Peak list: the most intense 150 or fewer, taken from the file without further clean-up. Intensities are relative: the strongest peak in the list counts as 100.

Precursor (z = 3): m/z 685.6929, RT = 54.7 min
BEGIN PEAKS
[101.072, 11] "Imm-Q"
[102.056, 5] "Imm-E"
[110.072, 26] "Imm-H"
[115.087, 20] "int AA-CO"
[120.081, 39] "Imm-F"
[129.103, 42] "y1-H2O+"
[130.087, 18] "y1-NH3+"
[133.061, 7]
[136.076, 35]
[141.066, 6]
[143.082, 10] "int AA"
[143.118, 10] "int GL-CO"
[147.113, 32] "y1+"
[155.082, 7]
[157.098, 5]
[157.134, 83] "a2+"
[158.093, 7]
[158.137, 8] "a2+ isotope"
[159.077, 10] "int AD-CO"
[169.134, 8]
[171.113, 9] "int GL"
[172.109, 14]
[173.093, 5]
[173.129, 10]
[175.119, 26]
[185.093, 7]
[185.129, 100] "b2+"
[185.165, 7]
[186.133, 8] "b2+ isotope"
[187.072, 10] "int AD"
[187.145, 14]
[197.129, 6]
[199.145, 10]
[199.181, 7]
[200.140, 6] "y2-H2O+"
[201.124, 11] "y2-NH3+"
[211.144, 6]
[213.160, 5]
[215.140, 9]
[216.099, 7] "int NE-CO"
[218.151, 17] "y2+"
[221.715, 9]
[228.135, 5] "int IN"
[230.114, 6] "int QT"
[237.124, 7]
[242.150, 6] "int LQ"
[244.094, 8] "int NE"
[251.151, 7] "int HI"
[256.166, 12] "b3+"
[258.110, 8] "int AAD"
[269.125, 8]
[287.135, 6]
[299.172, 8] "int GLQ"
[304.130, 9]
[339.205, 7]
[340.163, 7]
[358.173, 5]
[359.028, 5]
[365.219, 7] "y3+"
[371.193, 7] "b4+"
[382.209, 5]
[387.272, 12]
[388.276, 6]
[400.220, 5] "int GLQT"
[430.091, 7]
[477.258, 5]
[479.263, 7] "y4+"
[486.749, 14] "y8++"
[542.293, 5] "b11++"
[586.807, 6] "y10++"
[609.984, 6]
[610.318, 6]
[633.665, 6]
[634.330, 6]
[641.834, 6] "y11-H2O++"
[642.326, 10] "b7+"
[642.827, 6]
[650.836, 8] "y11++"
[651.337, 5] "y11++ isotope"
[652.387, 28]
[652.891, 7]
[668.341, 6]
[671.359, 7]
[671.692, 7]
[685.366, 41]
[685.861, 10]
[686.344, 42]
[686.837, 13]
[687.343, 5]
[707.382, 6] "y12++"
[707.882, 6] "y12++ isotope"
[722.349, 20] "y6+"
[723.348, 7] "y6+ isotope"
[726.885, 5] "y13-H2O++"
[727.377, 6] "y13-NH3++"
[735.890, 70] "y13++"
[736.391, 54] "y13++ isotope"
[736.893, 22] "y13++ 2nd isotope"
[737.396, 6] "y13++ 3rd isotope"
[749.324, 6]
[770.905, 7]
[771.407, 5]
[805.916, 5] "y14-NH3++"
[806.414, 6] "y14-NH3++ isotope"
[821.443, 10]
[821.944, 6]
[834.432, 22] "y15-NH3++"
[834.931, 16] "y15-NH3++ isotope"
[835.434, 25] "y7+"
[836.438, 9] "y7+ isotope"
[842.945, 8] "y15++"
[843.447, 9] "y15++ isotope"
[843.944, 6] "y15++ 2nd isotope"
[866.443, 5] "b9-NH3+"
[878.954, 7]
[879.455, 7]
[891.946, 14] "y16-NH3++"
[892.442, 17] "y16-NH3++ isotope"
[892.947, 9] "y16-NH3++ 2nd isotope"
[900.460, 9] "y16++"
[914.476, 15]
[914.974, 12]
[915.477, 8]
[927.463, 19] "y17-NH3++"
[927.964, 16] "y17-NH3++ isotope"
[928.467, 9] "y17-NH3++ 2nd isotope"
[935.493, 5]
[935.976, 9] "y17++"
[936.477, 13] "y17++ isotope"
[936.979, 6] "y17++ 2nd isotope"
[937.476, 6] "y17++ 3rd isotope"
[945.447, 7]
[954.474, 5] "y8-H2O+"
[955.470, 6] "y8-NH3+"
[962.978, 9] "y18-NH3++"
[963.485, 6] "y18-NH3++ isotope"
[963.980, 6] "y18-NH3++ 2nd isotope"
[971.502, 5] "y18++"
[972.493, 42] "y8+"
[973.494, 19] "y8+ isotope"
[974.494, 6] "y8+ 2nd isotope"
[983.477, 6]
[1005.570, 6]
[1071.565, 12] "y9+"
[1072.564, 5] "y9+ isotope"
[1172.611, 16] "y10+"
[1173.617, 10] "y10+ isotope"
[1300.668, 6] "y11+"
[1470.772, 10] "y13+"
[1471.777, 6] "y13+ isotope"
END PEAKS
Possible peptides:
#1 LAADGR[Deamidated]GLQTVHINENFAK: 0.99
PTMs: citrullination on R6 | Elemental formula: C89H143N27O29 | Calculated monoisotopic mass: 2054.0545 Da | Precursor error: +1.2 ppm | Matched intensity: 67% | Species: Homo sapiens | Precursor neutral mass: 2054.057 Da

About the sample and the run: Source species: Homo sapiens. Digestion enzyme: trypsin. The data were collected using HCD fragmentation.